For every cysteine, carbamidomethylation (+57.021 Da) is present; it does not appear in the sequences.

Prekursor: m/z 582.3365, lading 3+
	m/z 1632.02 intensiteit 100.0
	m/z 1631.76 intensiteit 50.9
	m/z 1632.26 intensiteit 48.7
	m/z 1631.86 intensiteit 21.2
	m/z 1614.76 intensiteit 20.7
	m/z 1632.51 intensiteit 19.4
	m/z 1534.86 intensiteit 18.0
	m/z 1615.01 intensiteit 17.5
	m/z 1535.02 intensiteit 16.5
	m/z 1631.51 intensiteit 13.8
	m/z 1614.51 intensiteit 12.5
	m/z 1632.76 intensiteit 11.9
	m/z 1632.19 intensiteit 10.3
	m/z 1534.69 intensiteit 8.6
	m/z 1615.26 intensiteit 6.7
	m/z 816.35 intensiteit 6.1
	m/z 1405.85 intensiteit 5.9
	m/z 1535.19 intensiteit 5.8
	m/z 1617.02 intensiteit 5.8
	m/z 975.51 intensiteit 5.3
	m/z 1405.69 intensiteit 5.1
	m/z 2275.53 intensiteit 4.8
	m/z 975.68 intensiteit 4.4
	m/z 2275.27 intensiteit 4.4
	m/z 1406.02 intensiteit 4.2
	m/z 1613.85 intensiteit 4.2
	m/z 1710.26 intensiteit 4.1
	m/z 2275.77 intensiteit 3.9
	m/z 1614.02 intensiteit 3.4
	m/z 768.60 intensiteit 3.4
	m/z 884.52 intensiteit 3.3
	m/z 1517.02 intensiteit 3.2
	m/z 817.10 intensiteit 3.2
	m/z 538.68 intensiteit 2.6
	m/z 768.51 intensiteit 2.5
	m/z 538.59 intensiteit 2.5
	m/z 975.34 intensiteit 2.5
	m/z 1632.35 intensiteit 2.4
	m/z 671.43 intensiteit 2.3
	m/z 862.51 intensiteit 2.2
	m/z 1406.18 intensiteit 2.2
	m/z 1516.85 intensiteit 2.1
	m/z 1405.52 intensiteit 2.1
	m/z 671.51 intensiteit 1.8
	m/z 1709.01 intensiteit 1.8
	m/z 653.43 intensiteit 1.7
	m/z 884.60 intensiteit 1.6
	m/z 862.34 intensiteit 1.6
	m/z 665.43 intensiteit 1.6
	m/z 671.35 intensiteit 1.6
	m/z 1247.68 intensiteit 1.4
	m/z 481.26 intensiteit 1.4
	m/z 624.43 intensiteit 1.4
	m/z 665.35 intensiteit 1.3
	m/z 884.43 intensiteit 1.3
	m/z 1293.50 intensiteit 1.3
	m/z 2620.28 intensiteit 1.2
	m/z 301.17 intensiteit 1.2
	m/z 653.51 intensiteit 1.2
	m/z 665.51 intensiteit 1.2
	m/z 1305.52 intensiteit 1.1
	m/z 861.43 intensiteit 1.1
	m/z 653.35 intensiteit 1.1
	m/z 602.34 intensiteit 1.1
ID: IPEGTLLHNVELKPGK 90%
Molecular formula: C79H133N21O23
Monoisotopic mass: 1743.9883 Da
Share of listed intensity explained: 34%
Cleavages seen: 7 of 15
Source protein: Large ribosomal subunit protein uL2 (rplB, Q6MSM8)
Protein positions: 137-152
Neutral mass: 1743.988 Da
Termini: one end was not made by the enzyme
Matched peaks: y6 671.43 | y15++ 816.35 | b8 861.43 | y8 884.52 | b9 975.51 | y11 1247.68 | y13 1405.85 | y14-H2O 1517.02 | y14 1534.86 | y15-H2O 1613.85 | y15-NH3 1614.76 | y15 1632.02

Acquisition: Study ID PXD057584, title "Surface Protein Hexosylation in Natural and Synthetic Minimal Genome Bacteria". The study's record names Mycoplasmoides genitalium G37 and Mycoplasma mycoides subsp. capri str. GM12. The protease here was trypsin. Spectra were acquired on LTQ Orbitrap Velos Pro. Fragments were measured at unit resolution, so match them within 0.5 m/z.